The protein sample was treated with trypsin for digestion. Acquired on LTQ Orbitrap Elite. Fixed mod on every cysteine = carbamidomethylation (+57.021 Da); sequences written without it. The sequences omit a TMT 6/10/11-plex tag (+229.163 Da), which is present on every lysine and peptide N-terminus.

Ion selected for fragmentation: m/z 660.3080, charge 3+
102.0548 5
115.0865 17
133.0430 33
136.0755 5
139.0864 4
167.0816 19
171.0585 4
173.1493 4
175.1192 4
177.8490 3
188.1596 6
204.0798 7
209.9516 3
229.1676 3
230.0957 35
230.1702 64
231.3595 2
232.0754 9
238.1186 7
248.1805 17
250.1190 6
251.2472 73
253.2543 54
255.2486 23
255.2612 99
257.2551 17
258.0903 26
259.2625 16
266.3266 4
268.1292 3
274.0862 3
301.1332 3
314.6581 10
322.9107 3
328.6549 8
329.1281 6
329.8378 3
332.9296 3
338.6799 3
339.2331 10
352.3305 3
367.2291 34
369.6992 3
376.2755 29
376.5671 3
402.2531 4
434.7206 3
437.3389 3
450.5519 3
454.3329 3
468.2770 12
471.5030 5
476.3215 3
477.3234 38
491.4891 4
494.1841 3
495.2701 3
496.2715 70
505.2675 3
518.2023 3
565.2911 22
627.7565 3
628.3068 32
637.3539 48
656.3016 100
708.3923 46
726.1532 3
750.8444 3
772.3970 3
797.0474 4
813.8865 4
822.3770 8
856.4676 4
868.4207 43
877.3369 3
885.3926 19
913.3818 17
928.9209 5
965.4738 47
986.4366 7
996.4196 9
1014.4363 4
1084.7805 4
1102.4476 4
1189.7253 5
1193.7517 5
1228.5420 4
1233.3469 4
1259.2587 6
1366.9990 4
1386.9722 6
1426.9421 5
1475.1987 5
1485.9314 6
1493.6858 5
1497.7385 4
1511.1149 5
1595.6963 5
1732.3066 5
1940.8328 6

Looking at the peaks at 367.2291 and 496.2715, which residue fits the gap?
Delta = 129.0424; match: glutamate (E) (residue mass 129.0426).

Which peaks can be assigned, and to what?
102.0548 = E immonium, 133.0430 = C(cam) immonium, 204.0798 = int. CA-CO, 230.0957 = int. CP-CO, 230.1702 = tag ion, 232.0754 = int. CA, 258.0903 = int. CP, 328.6549 = b3++, 329.1281 = int. PCA, 339.2331 = a1, 367.2291 = b1, 376.2755 = y1, 468.2770 = a2, 477.3234 = y2, 496.2715 = b2, 628.3068 = a3, 637.3539 = y3, 656.3016 = b3, 708.3923 = y4, 868.4207 = y5, 885.3926 = a5, 913.3818 = b5, 965.4738 = y6, 986.4366 = a6, 996.4196 = b6-H2O, 1014.4363 = b6

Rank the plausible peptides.
1) HECPCTPCACTK (high)

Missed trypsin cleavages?
None were missed.